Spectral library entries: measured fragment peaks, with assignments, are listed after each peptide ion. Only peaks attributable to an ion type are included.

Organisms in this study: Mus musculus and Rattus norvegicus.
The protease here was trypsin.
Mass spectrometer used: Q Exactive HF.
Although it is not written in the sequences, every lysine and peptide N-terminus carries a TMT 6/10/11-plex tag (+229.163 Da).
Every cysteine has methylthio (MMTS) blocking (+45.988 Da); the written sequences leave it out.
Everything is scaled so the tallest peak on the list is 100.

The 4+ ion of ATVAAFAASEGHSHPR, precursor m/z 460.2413
110.071 = 23 (H immonium)
112.086 = 6 (R-NH3 immonium)
115.086 = 10 (int. AA-CO)
120.080 = 100 (F immonium)
143.081 = 6 (int. AA)
158.091 = 12 (y1-NH3)
167.092 = 5 (int. GH-CO)
175.118 = 88 (y1)
191.117 = 14 (int. AF-CO)
195.087 = 4 (int. GH)
201.122 = 9 (int. TV)
219.111 = 10 (int. AF)
225.097 = 7 (int. HS)
230.169 = 53 (cleaved tag)
235.117 = 4 (int. HP)
255.143 = 8 (y2-NH3)
272.170 = 26 (y2)
273.211 = 8 (a1)
290.148 = 4 (int. AAF)
301.206 = 18 (b1)
317.162 = 4 (y5^2+)
345.672 = 6 (y6^2+)
374.257 = 9 (a2)
384.242 = 6 (b2-H2O)
402.252 = 37 (b2)
409.228 = 6 (y3)
453.709 = 11 (y8^2+)
473.325 = 10 (a3)
483.311 = 4 (b3-H2O)
489.228 = 17 (y9^2+)
496.260 = 16 (y4)
501.320 = 37 (b3)
515.741 = 6 (y10-H2O^2+)
524.746 = 15 (y10^2+)
572.357 = 52 (b4)
598.281 = 4 (y11^2+)
598.784 = 4 (y11^2+ 13C)
633.318 = 7 (y5)
643.394 = 37 (b5)
690.339 = 16 (y6)
906.416 = 8 (y8)
977.446 = 4 (y9)
978.455 = 4 (y9 13C)
Probability correct: 99%

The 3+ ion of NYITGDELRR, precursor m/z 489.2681
112.086 = 21 (R-NH3 immonium)
136.075 = 77 (Y immonium)
157.107 = 9 (y1-H2O)
158.091 = 15 (y1-NH3)
173.055 = 10 (int. GD)
175.118 = 66 (y1)
197.127 = 10 (int. IT-H2O)
215.137 = 5 (int. IT)
222.654 = 31 (y3^2+)
230.169 = 100 (cleaved tag)
245.075 = 8 (int. DE)
274.101 = 13 (int. TGD)
278.170 = 5 (y4-H2O^2+)
287.175 = 44 (y4^2+)
302.096 = 8 (int. GDE)
316.216 = 29 (a1)
344.211 = 86 (b1)
427.275 = 10 (y3-NH3)
479.279 = 32 (a2)
483.265 = 9 (precursor-H2O^3+)
507.274 = 86 (b2)
620.357 = 19 (b3)
646.340 = 9 (b9^2+)
721.402 = 9 (b4)
728.365 = 18 (y6-NH3)
829.411 = 16 (y7-NH3)
893.449 = 23 (b6)
1022.490 = 10 (b7)
Probability correct: 99%